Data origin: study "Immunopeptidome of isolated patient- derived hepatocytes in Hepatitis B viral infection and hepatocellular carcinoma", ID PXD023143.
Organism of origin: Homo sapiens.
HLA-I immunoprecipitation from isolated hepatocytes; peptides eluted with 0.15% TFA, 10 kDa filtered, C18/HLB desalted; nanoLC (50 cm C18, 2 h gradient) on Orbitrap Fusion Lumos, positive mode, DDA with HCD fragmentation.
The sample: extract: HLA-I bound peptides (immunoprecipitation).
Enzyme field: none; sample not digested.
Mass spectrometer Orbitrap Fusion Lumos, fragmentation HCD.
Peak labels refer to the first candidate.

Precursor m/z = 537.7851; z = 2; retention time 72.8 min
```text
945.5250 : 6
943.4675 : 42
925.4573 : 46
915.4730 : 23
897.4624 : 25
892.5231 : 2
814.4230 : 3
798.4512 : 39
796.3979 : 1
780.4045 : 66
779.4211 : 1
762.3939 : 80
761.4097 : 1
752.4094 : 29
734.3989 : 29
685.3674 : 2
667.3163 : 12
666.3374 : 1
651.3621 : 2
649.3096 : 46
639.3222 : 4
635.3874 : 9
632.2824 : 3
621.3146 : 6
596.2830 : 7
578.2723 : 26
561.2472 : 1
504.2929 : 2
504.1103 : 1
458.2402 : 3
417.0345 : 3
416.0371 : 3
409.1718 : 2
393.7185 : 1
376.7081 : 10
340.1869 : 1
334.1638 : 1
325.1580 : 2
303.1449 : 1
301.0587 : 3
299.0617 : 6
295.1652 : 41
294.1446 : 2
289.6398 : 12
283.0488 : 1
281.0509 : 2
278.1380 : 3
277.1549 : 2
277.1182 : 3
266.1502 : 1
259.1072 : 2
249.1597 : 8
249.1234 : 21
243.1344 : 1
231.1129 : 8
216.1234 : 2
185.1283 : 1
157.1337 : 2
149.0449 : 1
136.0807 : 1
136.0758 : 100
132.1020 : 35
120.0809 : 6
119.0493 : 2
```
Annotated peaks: {"y1 +I": 132.1020, "y2 +Y": 295.1652, "y5 +RAL": 635.3874, "y6 +Y": 798.4512, "y7 +F": 945.5250, "b2 +EF": 277.1182, "b4 +YR": 596.2830, "b5 +A": 667.3163, "b5++": 334.1638, "b6 +L": 780.4045, "b7 +Y": 943.4675, "y2-H2O": 277.1549, "b2-H2O": 259.1072, "b4-H2O": 578.2723, "b4-H2O++": 289.6398, "b5-H2O": 649.3096, "b5-H2O++": 325.1580, "b6-H2O": 762.3939, "b7-H2O": 925.4573, "a2": 249.1234, "a5": 639.3222, "a6": 752.4094, "a7": 915.4730, "int. AL-CO": 157.1337, "int. AL": 185.1283, "int. YRAL": 504.2929, "Imm-F": 120.0809, "Imm-Y": 136.0758}
Likeliest peptide: EFYRALYI, probability 0.99
Modifications: none
Elemental formula: C53H75N11O13
Precursor mass error: +1.0 ppm
From protein: Caspase recruitment domain-containing protein 19 (CARD19, Q96LW7)
Stretches of unproven order: none